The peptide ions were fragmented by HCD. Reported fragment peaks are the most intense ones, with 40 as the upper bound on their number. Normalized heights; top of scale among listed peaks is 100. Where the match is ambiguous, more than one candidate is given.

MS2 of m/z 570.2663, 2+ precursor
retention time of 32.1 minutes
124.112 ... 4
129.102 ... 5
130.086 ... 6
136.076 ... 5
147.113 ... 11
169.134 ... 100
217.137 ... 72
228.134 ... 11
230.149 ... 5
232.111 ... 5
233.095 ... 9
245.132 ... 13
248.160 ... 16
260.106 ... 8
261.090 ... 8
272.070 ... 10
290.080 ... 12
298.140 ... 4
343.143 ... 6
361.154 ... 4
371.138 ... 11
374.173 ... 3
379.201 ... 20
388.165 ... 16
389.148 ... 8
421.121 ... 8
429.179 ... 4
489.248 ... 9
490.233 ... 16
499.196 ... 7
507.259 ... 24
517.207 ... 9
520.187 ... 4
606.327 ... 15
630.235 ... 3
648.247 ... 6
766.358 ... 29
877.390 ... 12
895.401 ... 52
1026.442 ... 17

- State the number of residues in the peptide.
  9 amino acid residues.

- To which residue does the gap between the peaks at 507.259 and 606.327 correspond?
  The spacing comes out at 99.068. That corresponds to valine (V), residue mass 99.068.

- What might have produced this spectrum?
  LMEC(+57.02)VQMTK, high, 99%

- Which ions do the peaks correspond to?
  129.102 is y(1)-H2O, 130.086 is y(1)-NH3, 147.113 is y(1), 217.137 is a(2), 228.134 is int(VQ), 230.149 is y(2)-H2O, 232.111 is int(C(+57.02)V-CO), 233.095 is int(MT), 245.132 is b(2), 248.160 is y(2), 260.106 is int(C(+57.02)V), 261.090 is int(ME), 272.070 is int(EC(+57.02)-H2O), 290.080 is int(EC(+57.02)), 343.143 is int(QMT-H2O), 361.154 is int(QMT), 371.138 is int(EC(+57.02)V-H2O), 374.173 is b(3), 379.201 is y(3), 388.165 is int(C(+57.02)VQ), 389.148 is int(EC(+57.02)V), 421.121 is int(MEC(+57.02)), 489.248 is y(4)-H2O, 490.233 is y(4)-NH3, 507.259 is y(4), 517.207 is int(EC(+57.02)VQ), 520.187 is int(MEC(+57.02)V), 606.327 is y(5), 766.358 is y(6), 877.390 is y(7)-H2O, 895.401 is y(7), 1026.442 is y(8)

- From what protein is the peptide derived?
  ATP-dependent 6-phosphofructokinase, liver type (PFKL, P17858), residues 348 to 356.

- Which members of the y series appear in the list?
  y1, y2, y3, y4, y5, y6, y7 and y8.